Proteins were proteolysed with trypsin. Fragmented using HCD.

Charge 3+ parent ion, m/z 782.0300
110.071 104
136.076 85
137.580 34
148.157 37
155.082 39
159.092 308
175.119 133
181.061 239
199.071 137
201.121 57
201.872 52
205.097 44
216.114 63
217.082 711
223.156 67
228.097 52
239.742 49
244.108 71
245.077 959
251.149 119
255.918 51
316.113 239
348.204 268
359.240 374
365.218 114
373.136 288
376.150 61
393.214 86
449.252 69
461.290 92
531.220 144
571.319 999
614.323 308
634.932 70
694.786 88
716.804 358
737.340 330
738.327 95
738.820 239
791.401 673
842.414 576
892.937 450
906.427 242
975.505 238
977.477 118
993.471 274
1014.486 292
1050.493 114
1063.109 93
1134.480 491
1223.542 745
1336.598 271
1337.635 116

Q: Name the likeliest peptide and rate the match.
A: DEAGWTPLHIAC[+57.0215]SDGYPDIAR
Estimated probability: 0.99

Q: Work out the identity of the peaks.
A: H immonium = 110.071, Y immonium = 136.076, W immonium = 159.092, y1 = 175.119, GW-CO internal = 216.114, a2 = 217.082, LH-CO internal = 223.156, GW internal = 244.108, b2 = 245.077, LH internal = 251.149, b3 = 316.113, PLH internal = 348.204, y3 = 359.240, b4 = 373.136, YPD internal = 376.150, TPLH internal = 449.252, PLHI internal = 461.290, y5 = 571.319, y7 = 791.401, y8 = 906.427, y17-H2O++ = 977.477, y9 = 993.471, y19++ = 1050.493